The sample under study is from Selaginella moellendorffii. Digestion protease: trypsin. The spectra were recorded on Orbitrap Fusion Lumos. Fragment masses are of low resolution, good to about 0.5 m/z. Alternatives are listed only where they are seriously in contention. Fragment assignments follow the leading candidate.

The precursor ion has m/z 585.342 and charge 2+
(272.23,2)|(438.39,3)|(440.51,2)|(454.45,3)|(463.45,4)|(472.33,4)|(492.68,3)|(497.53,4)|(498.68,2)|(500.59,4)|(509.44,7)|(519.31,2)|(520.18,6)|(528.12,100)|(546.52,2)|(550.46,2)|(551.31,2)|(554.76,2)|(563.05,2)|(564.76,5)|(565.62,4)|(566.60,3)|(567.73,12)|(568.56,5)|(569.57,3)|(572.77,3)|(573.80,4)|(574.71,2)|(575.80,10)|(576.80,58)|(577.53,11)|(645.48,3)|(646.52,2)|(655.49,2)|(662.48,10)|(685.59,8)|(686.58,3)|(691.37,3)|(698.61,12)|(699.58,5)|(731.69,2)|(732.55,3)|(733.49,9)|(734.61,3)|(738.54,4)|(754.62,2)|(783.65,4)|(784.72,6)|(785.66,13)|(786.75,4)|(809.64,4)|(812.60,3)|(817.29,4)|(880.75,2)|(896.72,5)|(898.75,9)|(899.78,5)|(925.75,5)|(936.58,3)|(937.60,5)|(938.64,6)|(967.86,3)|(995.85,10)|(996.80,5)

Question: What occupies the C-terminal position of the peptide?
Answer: That is arginine (R).

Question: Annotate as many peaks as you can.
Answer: 528.12 y(9)(2+), 576.80 precursor-H2O(2+), 995.85 b(9), 898.75 y(8), 685.59 y(6), 784.72 y(7), 896.72 b(8), 899.78 y(8) iso1, 996.80 b(9) iso1, 783.65 b(7), 497.53 y(4)-H2O, 686.58 y(6) iso1, 880.75 y(8)-H2O, 655.49 b(6), 272.23 b(2)

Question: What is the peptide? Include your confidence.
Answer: DRNVVAQLVR [0.99]

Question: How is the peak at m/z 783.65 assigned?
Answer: m/z 783.65 is assigned as b(7), that is, the first 7 residues (DRNVVAQ), charge 1+.

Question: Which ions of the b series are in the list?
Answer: b2, b6, b7, b8 and b9.